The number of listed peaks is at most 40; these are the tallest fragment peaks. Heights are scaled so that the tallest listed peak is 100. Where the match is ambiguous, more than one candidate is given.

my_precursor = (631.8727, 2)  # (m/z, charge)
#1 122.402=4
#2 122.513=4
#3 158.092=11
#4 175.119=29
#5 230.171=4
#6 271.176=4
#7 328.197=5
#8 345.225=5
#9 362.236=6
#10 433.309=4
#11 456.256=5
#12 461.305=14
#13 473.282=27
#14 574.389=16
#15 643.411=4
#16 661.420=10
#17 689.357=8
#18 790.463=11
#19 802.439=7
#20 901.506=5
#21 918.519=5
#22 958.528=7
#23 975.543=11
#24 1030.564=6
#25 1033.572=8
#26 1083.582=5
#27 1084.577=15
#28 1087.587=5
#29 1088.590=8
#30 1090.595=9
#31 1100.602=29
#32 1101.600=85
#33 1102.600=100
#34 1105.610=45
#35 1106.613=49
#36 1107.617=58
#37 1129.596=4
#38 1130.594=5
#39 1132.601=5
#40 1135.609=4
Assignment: [+304.2071]-GVISEQGLR (confidence 0.99)
Mods: a TMTpro tag on the N-terminus
Elemental formula: C48[13C]7H96N14[15N]2O17
Theoretical neutral mass: 1261.7315 Da
Bonds covered: 8 of 8
Protein's organism: Homo sapiens
Measured neutral mass: 1261.731 Da
Explained peaks: y1 = 175.119, y4 = 473.282, b3 = 574.389, b2 = 461.305, b5 = 790.463, b7 = 975.543, y1-NH3 = 158.092, b4 = 661.420, y6 = 689.357, y7 = 802.439, b1 = 362.236, y4-NH3 = 456.256, b6 = 918.519, y3-NH3 = 328.197, y3 = 345.225, y8 = 901.506, a2 = 433.309, y2-NH3 = 271.176, b4-H2O = 643.411

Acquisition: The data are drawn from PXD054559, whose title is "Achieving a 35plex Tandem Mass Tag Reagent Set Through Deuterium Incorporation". The sample was obtained from Homo sapiens. Sample conditions: material: cells. Proteolysis: trypsin. Fragmented using HCD.